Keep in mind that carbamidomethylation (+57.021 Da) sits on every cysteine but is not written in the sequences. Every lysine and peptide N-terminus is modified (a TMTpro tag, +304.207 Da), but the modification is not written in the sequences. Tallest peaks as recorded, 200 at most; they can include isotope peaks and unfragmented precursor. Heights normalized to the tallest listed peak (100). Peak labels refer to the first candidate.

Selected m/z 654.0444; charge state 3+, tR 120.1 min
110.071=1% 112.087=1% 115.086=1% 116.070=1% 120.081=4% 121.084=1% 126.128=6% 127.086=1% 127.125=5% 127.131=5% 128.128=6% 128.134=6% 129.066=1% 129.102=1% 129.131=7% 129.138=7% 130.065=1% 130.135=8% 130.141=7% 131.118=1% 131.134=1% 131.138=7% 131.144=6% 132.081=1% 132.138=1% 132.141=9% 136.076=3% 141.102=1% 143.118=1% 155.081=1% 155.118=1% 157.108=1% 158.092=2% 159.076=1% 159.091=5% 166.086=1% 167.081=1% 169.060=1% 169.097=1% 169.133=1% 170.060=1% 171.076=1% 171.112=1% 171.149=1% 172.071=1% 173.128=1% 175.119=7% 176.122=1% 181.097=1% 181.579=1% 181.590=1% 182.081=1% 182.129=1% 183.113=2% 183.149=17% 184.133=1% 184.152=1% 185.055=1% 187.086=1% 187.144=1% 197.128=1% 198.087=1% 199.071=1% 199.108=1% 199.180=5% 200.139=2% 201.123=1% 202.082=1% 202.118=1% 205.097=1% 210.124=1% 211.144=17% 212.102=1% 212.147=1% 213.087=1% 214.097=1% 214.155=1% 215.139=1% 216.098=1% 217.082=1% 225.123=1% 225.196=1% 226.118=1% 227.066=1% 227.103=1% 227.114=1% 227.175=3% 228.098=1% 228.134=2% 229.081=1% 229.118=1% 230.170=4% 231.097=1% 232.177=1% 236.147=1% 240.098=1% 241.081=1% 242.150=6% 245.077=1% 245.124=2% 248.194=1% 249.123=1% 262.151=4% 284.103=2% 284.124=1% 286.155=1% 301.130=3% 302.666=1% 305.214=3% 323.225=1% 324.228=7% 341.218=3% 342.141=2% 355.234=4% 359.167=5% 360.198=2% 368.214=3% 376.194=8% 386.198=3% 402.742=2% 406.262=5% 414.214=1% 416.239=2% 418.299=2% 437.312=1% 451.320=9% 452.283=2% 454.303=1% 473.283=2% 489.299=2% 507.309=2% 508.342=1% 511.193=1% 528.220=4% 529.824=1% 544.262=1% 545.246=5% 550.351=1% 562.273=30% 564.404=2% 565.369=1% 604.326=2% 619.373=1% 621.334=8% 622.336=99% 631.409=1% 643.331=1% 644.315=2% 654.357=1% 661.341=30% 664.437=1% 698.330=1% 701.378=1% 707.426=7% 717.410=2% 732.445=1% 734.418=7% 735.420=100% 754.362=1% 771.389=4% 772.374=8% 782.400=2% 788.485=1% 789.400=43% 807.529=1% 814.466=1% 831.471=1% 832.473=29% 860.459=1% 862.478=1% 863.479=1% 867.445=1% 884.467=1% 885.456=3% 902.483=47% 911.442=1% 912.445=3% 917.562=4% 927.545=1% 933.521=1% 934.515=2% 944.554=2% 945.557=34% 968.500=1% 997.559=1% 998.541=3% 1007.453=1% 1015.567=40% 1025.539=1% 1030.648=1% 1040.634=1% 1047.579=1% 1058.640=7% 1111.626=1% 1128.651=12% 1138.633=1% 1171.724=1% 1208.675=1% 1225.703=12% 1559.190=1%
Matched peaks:
175.119 → y1+
262.151 → y2+
376.194 → y3+
562.273 → y4+
661.341 → y5+
789.400 → y6+
902.483 → y7+
1015.567 → y8+
1128.651 → y9+
1225.703 → y10+
406.262 → b1+
507.309 → b2+
622.336 → b3+
735.420 → b4+
832.473 → b5+
945.557 → b6+
1058.640 → b7+
1171.724 → b8+
157.108 → y1-H2O+
158.092 → y1-NH3+
245.124 → y2-NH3+
359.167 → y3-NH3+
544.262 → y4-H2O+
545.246 → y4-NH3+
643.331 → y5-H2O+
644.315 → y5-NH3+
771.389 → y6-H2O+
772.374 → y6-NH3+
386.198 → y6-H2O++
884.467 → y7-H2O+
885.456 → y7-NH3+
997.559 → y8-H2O+
998.541 → y8-NH3+
1111.626 → y9-NH3+
1208.675 → y10-NH3+
489.299 → b2-H2O+
604.326 → b3-H2O+
717.410 → b4-H2O+
814.466 → b5-H2O+
927.545 → b6-H2O+
1040.634 → b7-H2O+
707.426 → a4+
917.562 → a6+
1030.648 → a7+
183.149 → internal IP-CO
199.071 → internal TD-H2O
199.180 → internal II-CO
200.139 → internal QV-CO
201.123 → internal DI-CO
202.082 → internal NS
211.144 → internal IP
214.155 → internal IQ-CO
217.082 → internal TD
227.175 → internal II
228.134 → internal QV
229.118 → internal DI
242.150 → internal IQ
286.155 → internal VW
301.130 → internal WN
324.228 → internal IPI
341.218 → internal IQV
355.234 → internal IIQ
414.214 → internal QVW
437.312 → internal IPII
454.303 → internal IIQV
565.369 → internal PIIIQ
664.437 → internal PIIIQV
112.087 → R-NH3 immonium
159.091 → W immonium
305.214 → tag ion
126.128 → reporter ion
127.125 → reporter ion
127.131 → reporter ion
128.128 → reporter ion
128.134 → reporter ion
129.131 → reporter ion
129.138 → reporter ion
130.135 → reporter ion
130.141 → reporter ion
131.134 → reporter ion
131.138 → reporter ion
131.144 → reporter ion
132.138 → reporter ion
132.141 → reporter ion
176.122 → y1+ M+1
184.152 → internal IP-CO M+1
212.147 → internal IP M+1
Top hit: TTDIPIIIQVWNSR (0.99)
Formula: C83[13C]7H147N21[15N]2O25
Theoretical neutral mass: 1959.1114 Da
Bonds covered: 13 of 13
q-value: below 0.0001
From protein: Calpain-6 (Capn6, O35646)
Residues: 573-586
Precursor neutral mass: 1959.111 Da
Order not fixed by the main ion series: none

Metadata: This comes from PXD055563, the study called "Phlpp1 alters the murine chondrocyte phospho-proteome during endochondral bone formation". Species of origin: Mus musculus. Sample details: material: chondrocytes; extract: total protein (unenriched); fraction: 05. Protease for the digest: trypsin. MS instrument: Orbitrap Fusion Lumos.